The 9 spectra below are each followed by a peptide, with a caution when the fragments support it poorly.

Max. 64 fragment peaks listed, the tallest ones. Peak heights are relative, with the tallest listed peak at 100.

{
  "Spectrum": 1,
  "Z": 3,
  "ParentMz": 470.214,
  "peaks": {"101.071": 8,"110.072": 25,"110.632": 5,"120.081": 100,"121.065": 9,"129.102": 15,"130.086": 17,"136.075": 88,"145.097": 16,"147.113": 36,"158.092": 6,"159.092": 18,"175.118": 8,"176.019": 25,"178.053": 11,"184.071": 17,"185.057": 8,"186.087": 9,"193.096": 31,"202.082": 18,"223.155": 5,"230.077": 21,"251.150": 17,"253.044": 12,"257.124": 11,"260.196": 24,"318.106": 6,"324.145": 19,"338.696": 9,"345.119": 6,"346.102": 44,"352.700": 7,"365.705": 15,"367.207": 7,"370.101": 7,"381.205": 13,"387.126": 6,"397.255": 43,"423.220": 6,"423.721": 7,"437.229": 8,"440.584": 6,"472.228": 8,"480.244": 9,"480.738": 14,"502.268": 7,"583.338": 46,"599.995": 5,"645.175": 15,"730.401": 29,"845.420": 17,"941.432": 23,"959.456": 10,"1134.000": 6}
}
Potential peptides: {"NDGYNDFWHIK": "high, 99%"}
Annotated peaks: 110.072 (imm. H), 120.081 (imm. F), 129.102 (y1-H2O), 130.086 (y1-NH3), 136.075 (imm. Y), 147.113 (y1), 159.092 (imm. W), 202.082 (a2), 223.155 (HI-CO internal), 230.077 (b2), 251.150 (HI internal), 260.196 (y2), 324.145 (WH internal), 365.705 (y5^2), 397.255 (y3), 423.220 (y6^2), 437.229 (WHI internal), 480.244 (y7^2), 583.338 (y4), 730.401 (y5), 845.420 (y6)

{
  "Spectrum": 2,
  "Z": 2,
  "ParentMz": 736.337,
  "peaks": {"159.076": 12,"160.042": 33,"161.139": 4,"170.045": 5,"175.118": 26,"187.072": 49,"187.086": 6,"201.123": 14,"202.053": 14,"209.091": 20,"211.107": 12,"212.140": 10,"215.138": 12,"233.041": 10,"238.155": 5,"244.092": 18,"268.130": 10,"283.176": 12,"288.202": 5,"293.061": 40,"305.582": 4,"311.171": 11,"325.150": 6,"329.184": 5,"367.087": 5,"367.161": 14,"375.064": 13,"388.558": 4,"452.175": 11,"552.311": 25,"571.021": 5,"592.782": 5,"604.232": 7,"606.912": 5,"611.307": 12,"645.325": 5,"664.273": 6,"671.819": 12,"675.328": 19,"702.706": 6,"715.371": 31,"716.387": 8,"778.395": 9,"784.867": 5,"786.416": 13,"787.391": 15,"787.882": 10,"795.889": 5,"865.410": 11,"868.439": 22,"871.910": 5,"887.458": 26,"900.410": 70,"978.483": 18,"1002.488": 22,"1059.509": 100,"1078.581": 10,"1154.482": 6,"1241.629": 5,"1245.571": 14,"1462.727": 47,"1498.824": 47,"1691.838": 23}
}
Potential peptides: {"EPGEGS(fo)TAYTYIR": "fairly high, 90%"}
Annotated peaks: 175.118 (y1), 209.091 (b2-H2O), 244.092 (GEG internal), 288.202 (y2), 452.175 (b5-H2O), 552.311 (y4), 671.819 (y12^2), 715.371 (y5), 786.416 (y6), 887.458 (y7), 1002.488 (y8), 1059.509 (y9), 1245.571 (y11)

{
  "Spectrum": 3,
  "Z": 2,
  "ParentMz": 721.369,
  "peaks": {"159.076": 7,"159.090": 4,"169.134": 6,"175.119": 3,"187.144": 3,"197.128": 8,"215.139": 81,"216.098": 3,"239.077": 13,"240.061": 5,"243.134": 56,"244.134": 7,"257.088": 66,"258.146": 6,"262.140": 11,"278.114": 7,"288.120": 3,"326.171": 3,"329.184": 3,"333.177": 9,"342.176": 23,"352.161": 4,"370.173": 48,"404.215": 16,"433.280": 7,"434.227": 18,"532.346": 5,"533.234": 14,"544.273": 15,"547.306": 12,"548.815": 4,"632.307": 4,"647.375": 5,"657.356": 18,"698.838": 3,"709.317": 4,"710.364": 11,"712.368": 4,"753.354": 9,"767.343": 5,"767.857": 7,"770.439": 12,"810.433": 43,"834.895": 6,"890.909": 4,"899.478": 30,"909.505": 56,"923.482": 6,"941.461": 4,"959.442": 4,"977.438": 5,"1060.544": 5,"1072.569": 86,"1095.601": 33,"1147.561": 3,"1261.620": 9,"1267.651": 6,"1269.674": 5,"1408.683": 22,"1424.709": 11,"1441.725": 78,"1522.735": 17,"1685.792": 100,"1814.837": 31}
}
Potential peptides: {"(fo)-NNLYVYDVASKK": "fairly high, 85%", "anything else": "very low, 15%"}
Annotated peaks: 239.077 (b2-H2O), 240.061 (b2-NH3), 257.088 (b2), 258.146 (VAS internal), 342.176 (a3), 352.161 (b3-H2O), 370.173 (b3), 433.280 (y4), 532.346 (y5), 533.234 (b4), 632.307 (b5), 647.375 (y6), 712.368 (parent-H2O^2), 810.433 (y7), 909.505 (y8), 1072.569 (y9), 1441.725 (parent)

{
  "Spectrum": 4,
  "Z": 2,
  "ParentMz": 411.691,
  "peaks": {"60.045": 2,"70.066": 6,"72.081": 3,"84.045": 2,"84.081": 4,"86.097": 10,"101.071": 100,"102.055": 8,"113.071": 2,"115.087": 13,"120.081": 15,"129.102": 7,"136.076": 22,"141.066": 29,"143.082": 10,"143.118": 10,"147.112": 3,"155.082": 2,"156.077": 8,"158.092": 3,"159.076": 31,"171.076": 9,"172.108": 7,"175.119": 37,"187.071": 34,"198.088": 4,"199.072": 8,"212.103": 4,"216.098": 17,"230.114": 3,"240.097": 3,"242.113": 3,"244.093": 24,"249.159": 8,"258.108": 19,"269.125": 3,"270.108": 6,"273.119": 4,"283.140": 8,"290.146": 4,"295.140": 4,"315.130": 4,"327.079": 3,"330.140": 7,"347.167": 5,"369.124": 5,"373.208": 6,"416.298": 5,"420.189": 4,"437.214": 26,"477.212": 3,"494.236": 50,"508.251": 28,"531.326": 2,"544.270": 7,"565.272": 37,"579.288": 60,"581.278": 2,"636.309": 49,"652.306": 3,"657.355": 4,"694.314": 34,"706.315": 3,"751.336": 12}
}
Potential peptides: {"ADAAFD(cam)R": "medium, 70%", "anything else": "very low, 30%"}
Annotated peaks: 120.081 (imm. F), 158.092 (y1-NH3), 159.076 (a2), 175.119 (y1), 187.071 (b2), 230.114 (a3), 240.097 (b3-H2O), 258.108 (b3), 283.140 (y4^2), 330.140 (y2-NH3), 347.167 (y2), 477.212 (y3-NH3), 494.236 (y3), 565.272 (y4), 636.309 (y5), 751.336 (y6)

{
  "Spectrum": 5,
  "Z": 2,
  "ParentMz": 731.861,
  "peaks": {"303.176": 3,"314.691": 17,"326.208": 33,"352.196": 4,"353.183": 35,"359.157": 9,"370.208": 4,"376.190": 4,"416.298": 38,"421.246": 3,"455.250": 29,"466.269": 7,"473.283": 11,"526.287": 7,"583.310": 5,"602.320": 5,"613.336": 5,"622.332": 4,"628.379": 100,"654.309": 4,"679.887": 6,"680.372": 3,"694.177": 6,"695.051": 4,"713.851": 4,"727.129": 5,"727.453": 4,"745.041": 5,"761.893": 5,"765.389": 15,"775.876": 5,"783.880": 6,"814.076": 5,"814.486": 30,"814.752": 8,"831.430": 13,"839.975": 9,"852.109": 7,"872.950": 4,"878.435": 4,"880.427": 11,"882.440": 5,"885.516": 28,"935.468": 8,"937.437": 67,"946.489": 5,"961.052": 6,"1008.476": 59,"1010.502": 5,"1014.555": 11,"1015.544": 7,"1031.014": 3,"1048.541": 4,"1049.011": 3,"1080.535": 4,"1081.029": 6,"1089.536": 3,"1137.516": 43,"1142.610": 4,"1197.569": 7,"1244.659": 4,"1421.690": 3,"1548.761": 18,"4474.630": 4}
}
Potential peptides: {"(fo)-ALLEAGDYEGLQR": "medium, 80%", "anything else": "very low, 20%"}
Annotated peaks: 303.176 (y2), 326.208 (b3), 455.250 (b4), 473.283 (y4), 526.287 (b5), 583.310 (b6), 602.320 (y5), 765.389 (y6), 937.437 (y8), 1008.476 (y9), 1137.516 (y10)

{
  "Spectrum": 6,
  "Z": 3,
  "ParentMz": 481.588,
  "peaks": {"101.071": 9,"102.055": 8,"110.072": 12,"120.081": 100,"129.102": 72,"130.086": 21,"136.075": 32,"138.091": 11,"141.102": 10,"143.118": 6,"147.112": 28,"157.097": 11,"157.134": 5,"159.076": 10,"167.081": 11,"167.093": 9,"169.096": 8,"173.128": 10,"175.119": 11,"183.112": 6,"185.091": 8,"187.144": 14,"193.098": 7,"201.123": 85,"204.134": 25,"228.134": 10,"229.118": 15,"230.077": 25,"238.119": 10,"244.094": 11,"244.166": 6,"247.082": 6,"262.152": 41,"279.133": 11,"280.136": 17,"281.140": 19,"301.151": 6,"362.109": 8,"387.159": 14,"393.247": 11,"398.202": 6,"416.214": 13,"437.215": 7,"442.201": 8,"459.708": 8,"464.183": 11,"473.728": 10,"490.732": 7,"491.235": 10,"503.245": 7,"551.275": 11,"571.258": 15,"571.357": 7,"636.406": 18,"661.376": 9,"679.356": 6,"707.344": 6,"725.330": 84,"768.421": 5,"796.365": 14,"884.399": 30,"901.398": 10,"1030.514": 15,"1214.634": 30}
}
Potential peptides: {"DILAD(cam)KNISPDGK": "low, 60%", "DILADK(cam)NISPDGK": "very low, 10%", "anything else": "very low, 30%"}
Annotated peaks (first sequence): 129.102 (y1-H2O), 130.086 (y1-NH3), 147.112 (y1), 201.123 (a2), 204.134 (y2), 229.118 (b2), 301.151 (y3-H2O), 398.202 (y4-H2O), 416.214 (y4), 503.245 (y5), 551.275 (y10^2), 1030.514 (y9), 1214.634 (y11)

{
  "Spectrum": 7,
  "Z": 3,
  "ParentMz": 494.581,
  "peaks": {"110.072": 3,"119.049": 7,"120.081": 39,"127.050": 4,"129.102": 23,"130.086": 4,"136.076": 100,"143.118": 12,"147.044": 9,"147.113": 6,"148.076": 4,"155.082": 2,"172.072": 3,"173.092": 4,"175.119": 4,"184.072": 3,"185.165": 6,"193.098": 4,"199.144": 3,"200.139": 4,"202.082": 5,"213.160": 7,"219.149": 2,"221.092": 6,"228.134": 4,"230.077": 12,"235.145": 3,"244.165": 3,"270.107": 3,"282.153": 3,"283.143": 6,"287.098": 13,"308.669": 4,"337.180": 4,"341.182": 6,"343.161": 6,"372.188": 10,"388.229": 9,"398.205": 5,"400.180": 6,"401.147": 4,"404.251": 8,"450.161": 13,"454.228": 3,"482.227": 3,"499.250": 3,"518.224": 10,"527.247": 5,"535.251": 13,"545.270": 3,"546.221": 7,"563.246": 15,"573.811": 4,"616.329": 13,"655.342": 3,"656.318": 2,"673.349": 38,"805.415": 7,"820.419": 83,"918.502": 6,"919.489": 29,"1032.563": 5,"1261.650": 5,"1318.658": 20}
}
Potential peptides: {"YGN(deam)NIVFGPDKEK": "high, 98%"}
Annotated peaks: 120.081 (imm. F), 129.102 (y1-H2O), 130.086 (y1-NH3), 136.076 (imm. Y), 147.113 (y1), 155.082 (GP internal), 185.165 (IV-CO internal), 193.098 (a2), 200.139 (NI-CO internal), 202.082 (N(deam)N-CO internal), 213.160 (IV internal), 221.092 (b2), 228.134 (NI internal), 230.077 (N(deam)N internal), 270.107 (GPD internal), 287.098 (GN(deam)N internal), 308.669 (y5^2), 337.180 (y6^2), 341.182 (PDK internal), 343.161 (N(deam)NI internal), 398.205 (GPDK internal), 400.180 (GN(deam)NI internal), 404.251 (y3), 450.161 (b4), 535.251 (a5), 546.221 (b5-NH3), 563.246 (b5), 573.811 (y10^2), 616.329 (y5), 655.342 (y6-H2O), 656.318 (y6-NH3), 673.349 (y6), 820.419 (y7), 919.489 (y8), 1032.563 (y9), 1261.650 (y11), 1318.658 (y12)

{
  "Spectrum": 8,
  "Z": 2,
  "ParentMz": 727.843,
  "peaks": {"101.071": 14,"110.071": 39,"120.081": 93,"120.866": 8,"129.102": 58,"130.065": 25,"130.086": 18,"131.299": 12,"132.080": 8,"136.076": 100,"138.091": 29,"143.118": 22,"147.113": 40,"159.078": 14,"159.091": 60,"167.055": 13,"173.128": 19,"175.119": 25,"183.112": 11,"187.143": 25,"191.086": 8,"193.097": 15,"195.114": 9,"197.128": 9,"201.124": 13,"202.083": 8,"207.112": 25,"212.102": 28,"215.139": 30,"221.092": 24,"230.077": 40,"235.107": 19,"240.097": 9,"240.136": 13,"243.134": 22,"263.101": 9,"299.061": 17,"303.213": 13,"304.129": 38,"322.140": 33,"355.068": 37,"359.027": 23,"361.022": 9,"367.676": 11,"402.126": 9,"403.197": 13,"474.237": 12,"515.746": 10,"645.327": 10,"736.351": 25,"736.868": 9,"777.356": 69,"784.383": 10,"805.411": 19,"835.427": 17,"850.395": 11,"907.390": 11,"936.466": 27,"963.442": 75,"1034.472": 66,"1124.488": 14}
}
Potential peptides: {"GYTVAWATDVS(fo)EK": "low, 60%", "GYTVAWAT(fo)DVSEK": "very low, 25%", "anything else": "very low, 15%"}
Annotated peaks (first sequence): 129.102 (y1-H2O), 130.086 (y1-NH3), 136.076 (imm. Y), 147.113 (y1), 159.091 (imm. W), 193.097 (a2), 221.092 (b2), 304.129 (b3-H2O), 322.140 (b3), 403.197 (b4-H2O), 474.237 (b5-H2O), 777.356 (y7), 963.442 (y8), 1034.472 (y9)

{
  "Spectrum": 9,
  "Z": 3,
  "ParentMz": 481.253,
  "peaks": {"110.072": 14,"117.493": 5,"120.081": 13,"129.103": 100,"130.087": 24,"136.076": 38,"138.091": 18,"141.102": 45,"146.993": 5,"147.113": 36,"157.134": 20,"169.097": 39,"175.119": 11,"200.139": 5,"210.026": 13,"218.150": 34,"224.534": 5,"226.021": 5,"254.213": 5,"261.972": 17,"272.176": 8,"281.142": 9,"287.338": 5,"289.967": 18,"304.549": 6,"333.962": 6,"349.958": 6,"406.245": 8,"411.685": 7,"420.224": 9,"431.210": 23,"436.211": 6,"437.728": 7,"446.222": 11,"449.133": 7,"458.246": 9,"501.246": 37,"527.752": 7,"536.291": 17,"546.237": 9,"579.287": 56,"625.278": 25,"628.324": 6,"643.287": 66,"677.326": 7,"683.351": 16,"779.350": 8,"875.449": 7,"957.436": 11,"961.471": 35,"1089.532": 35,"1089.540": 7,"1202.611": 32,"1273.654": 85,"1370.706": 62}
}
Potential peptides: {"APALTNH(cam)AEYVAK": "very low, 35%", "APALTNHAE(cam)YVAK": "very low, 35%", "anything else": "very low, 30%"}
Annotated peaks (first sequence): 110.072 (imm. H), 129.103 (y1-H2O), 130.087 (y1-NH3), 136.076 (imm. Y), 141.102 (a2), 147.113 (y1), 169.097 (b2), 200.139 (y2-H2O), 218.150 (y2), 437.728 (y7^2), 628.324 (y11-H2O^2), 1089.532 (y9), 1202.611 (y10), 1273.654 (y11), 1370.706 (y12)

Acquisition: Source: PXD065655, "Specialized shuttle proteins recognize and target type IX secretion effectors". Species sampled: Flavobacterium johnsoniae. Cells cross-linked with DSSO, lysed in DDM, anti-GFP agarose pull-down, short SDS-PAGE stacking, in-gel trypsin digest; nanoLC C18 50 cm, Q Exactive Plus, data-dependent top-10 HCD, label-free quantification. Cleaved with trypsin. MS instrument: Q Exactive Plus. These are deconvoluted peaks, so an ion of higher charge, the precursor included, can appear at its 1+ m/z.